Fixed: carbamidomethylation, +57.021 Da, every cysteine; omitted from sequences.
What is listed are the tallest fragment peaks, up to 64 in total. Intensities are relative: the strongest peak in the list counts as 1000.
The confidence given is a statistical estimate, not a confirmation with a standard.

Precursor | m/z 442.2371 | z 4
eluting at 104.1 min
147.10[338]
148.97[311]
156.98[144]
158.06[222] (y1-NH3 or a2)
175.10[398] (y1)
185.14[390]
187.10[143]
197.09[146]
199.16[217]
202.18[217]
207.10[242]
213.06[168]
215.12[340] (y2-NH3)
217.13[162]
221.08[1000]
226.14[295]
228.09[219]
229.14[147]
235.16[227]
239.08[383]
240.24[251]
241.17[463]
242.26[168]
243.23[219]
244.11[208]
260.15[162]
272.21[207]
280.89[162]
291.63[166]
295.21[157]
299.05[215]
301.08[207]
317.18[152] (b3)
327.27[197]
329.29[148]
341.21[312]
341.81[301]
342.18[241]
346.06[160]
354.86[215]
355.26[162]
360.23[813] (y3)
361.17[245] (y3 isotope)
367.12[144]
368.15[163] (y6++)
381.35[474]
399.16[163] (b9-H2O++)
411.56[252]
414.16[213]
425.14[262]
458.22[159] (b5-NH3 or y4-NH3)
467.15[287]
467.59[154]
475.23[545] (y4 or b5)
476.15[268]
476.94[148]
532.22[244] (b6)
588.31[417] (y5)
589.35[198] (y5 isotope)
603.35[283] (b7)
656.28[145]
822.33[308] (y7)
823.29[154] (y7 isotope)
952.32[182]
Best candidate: KGMASGAVIESFLDKGR
Estimated probability: 99%
Chemical formula: C76H128N22O24S | Calculated monoisotopic mass: 1764.9193 Da | Precursor mass error: +0.0 ppm | Bonds covered: 8 of 16 | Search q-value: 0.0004 | Source protein: Translation initiation factor IF-2 (infB, P0A706) | Residues: 562-578 | Organism: Escherichia coli | Neutral mass: 1764.919 Da | Stretches of unproven order: K1-M3, A4-G6, V8-E10, L13-D14, K15-G16

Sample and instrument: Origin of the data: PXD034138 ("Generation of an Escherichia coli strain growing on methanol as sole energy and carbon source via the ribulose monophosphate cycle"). The sample under study is from Escherichia coli. The study compares the proteome of an ancestral methanol-dependent Escherichia coli strain (BW25113 ΔfrmA ΔtpiA expressing mdh, hps and phi) grown on methanol plus pyruvate with that of an evolved synthetic methylotroph grown on methanol alone. Five biological replicate cultures per strain were harvested at mid-exponential phase and analysed by label-free proteomics. Digestion enzyme: trypsin. Instrument for these spectra: Orbitrap Fusion Lumos. MS2 resolution: low (0.5 m/z tolerance).